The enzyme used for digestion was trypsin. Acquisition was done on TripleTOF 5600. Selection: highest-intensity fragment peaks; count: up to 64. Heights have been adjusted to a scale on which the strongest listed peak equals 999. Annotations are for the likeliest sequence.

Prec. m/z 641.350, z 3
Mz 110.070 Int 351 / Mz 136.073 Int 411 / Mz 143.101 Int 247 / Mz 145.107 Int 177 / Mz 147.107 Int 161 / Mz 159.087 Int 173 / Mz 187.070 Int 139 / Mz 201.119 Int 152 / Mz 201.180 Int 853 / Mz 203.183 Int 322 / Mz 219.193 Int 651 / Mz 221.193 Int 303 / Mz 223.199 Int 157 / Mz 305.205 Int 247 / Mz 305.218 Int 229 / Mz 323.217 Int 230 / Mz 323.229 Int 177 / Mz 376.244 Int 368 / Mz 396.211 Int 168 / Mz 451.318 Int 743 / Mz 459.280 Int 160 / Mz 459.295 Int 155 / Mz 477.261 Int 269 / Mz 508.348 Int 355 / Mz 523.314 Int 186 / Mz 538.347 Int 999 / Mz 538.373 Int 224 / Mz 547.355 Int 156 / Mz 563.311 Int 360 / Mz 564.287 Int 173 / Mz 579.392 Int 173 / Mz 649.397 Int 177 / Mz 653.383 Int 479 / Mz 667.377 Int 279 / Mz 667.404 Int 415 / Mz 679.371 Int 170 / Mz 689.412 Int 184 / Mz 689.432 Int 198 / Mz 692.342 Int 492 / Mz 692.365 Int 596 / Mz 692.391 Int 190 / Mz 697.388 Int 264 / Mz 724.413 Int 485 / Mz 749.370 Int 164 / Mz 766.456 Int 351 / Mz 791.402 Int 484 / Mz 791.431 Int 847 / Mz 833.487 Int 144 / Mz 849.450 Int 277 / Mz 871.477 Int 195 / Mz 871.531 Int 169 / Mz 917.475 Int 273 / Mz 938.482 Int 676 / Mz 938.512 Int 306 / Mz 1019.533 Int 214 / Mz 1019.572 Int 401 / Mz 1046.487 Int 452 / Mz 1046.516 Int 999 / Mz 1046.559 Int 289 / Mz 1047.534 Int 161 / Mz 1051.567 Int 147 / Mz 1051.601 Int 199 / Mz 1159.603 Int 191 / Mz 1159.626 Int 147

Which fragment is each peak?
451.318 is y1 +K(+304.21), 538.347 is y2 +S, 653.383 is y3 +N(+0.98), 724.413 is y4 +A, 871.477 is y5 +F, 477.261 is b2 +(+304.21)-GD, 564.287 is b3 +S, 692.342 is b4 +Q, 791.431 is b5 +V, 938.482 is b6 +F, 1051.567 is b7 +L

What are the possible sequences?
(+304.21)-GDSQVFLFAN(+0.98)SK(+304.21)
ID confidence: 99%

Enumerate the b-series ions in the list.
b2, b3, b4, b5, b6 and b7.

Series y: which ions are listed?
y1, y2, y3, y4 and y5.

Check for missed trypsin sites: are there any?
None.

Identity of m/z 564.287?
Assignment for m/z 564.287: b3, i.e. the first 3 residues (GDS), charge 1+.